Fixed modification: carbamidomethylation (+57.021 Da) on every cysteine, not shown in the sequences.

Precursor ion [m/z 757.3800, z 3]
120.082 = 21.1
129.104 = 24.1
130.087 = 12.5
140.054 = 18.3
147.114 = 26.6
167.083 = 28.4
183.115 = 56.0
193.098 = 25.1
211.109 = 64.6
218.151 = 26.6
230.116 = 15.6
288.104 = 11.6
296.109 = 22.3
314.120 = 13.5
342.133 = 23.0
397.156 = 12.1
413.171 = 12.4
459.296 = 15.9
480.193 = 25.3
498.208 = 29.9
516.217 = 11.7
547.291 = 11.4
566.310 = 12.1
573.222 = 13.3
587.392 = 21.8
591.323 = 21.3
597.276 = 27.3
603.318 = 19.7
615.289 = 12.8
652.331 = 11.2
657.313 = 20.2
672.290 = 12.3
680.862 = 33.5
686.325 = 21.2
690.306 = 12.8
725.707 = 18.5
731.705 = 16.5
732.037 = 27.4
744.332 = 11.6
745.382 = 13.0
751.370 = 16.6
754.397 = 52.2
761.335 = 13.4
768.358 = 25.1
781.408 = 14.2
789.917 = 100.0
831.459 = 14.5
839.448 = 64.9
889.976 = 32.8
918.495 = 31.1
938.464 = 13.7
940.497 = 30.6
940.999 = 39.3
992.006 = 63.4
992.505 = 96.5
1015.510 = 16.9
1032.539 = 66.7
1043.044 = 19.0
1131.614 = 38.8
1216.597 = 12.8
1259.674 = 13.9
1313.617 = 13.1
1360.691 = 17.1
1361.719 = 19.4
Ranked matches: {"KTCTTVAFTQVNSEDKGALAK via the M+1 peak": "90%"}
Modified residues: only the fixed ones | Theoretical neutral mass: 2268.1420 Da | Matched intensity: 44% | Cleavages seen: 15 of 20 | From protein: Large ribosomal subunit protein eL8 (RPL7A, P62424) | Organism: Homo sapiens | Stretches of unproven order: K1-C3, E14-D15, G17-L19
Fragment matches:
120.082 = 21.1 immonium F
129.104 = 24.1 y1-H2O
130.087 = 12.5 y1-NH3
140.054 = 18.3 unassigned
147.114 = 26.6 y1
167.083 = 28.4 unassigned
183.115 = 56.0 unassigned
193.098 = 25.1 unassigned
211.109 = 64.6 unassigned
218.151 = 26.6 y2
230.116 = 15.6 int. TQ
288.104 = 11.6 unassigned
296.109 = 22.3 unassigned
314.120 = 13.5 unassigned
342.133 = 23.0 unassigned
397.156 = 12.1 unassigned
413.171 = 12.4 unassigned
459.296 = 15.9 y5
480.193 = 25.3 unassigned
498.208 = 29.9 unassigned
516.217 = 11.7 unassigned
547.291 = 11.4 unassigned
566.310 = 12.1 y11^2
573.222 = 13.3 unassigned
587.392 = 21.8 y6
591.323 = 21.3 unassigned
597.276 = 27.3 unassigned
603.318 = 19.7 unassigned
615.289 = 12.8 unassigned
652.331 = 11.2 unassigned
657.313 = 20.2 unassigned
672.290 = 12.3 unassigned
680.862 = 33.5 y13^2
686.325 = 21.2 unassigned
690.306 = 12.8 unassigned
725.707 = 18.5 unassigned
731.705 = 16.5 unassigned
732.037 = 27.4 unassigned
744.332 = 11.6 unassigned
745.382 = 13.0 unassigned
751.370 = 16.6 unassigned
754.397 = 52.2 y14^2
761.335 = 13.4 unassigned
768.358 = 25.1 unassigned
781.408 = 14.2 y15-NH3^2
789.917 = 100.0 y15^2
831.459 = 14.5 y8
839.448 = 64.9 y16^2
889.976 = 32.8 y17^2
918.495 = 31.1 y9
938.464 = 13.7 unassigned
940.497 = 30.6 y18^2
940.999 = 39.3 y18^2 M+1
992.006 = 63.4 unassigned
992.505 = 96.5 unassigned
1015.510 = 16.9 y10-NH3
1032.539 = 66.7 y10
1043.044 = 19.0 unassigned
1131.614 = 38.8 y11
1216.597 = 12.8 unassigned
1259.674 = 13.9 y12
1313.617 = 13.1 unassigned
1360.691 = 17.1 unassigned
1361.719 = 19.4 unassigned

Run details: The sample was prepared from Homo sapiens. Proteins were digested with trypsin. Fragmented by HCD.